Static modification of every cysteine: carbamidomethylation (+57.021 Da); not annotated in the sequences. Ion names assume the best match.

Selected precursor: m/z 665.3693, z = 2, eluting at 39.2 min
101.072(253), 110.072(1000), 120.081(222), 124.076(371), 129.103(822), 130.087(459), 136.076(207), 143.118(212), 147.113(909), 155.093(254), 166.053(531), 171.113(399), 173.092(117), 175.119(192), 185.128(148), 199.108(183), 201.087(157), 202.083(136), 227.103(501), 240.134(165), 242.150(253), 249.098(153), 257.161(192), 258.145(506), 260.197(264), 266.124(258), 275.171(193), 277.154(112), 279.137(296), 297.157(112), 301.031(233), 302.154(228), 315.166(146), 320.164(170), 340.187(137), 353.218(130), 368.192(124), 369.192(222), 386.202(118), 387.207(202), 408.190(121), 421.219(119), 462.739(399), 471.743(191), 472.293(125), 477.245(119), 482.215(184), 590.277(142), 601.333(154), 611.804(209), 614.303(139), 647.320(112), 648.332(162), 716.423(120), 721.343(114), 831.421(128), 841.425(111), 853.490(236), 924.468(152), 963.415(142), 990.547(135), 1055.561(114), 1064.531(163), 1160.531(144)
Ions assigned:
y1: 147.113
y2: 275.171
y6: 716.423
y7: 853.490
y8: 990.547
b2: 227.103
b3: 340.187
b4: 477.245
b5: 614.303
b7: 841.425
b7²⁺: 421.219
b8²⁺: 471.743
b9: 1055.561
y1-H2O: 129.103
y1-NH3: 130.087
y2-H2O: 257.161
y2-NH3: 258.145
b8-H2O: 924.468
b8-H2O²⁺: 462.739
a2: 199.108
Imm-Q: 101.072
Imm-H: 110.072
Likeliest peptide: PELHHNLTLQK, very strong, 99%
Mods: none; Calculated monoisotopic mass: 1328.7201 Da; Error: +3.0 ppm; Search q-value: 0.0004; From protein: Probable V-type proton ATPase subunit G (vha-10, P91303); Protein's organism: Caenorhabditis elegans

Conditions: Species listed for the study: Caenorhabditis elegans and Homo sapiens. The proteins had been digested by trypsin. Peptides were fragmented with HCD and the spectra were recorded on Q Exactive HF.